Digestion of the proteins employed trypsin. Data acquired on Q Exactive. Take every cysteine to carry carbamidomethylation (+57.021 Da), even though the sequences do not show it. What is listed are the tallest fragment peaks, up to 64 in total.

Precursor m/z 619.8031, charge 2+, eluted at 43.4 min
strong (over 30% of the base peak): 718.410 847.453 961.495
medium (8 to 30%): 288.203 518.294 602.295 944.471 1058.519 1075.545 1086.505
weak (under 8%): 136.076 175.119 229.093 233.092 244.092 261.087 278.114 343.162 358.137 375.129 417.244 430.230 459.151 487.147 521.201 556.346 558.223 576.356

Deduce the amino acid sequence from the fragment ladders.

For precursor m/z 619.8031 and charge 2+: neutral mass 1237.592 Da.

y series | from C-terminus | start H2O + H+ (19.018):
y1 175.119: +156.101 = R
y2 288.203: +113.084 = L/I
y3 417.244: +129.041 = E
y4 518.294: +101.050 = T
y6 718.410: +200.116 = tentatively L/I + S, or T + V, order unknown
y7 847.453: +129.043 = E
y8 961.495: +114.042 = N
y9 1075.545: +114.050 = N
From the last y ion up to MH+: 163.05 = Y

b series, N-terminal end first, starting from the mass of a proton (1.007):
b2 278.114: +277.107 = tentatively N + Y, order unknown
b4 521.201: +243.087 = tentatively D + Q, or E + N, or G + W, order unknown

The steps fix YNNE<200.116>TELR, where a mass stands for residues that they leave open. Mass does not tell L from I, so L stands for either.

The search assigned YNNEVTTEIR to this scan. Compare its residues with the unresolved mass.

200.116: VT, 200.116 by calculation
The peptide's calculated mass is 1237.594 Da.

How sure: confident
Peaks accounted for: 136.076 = immonium Y, 175.119 = y1+, 229.093 = internal-NN, 244.092 = internal-NE, 261.087 = b2-NH3+, 278.114 = b2+, 288.203 = y2+, 343.162 = internal-NEV, 358.137 = internal-NNE, 375.129 = b3-NH3+, 417.244 = y3+, 518.294 = y4+, 521.201 = b4+, 718.410 = y6+, 847.453 = y7+, 944.471 = y8-NH3+, 961.495 = y8+, 1058.519 = y9-NH3+, 1075.545 = y9+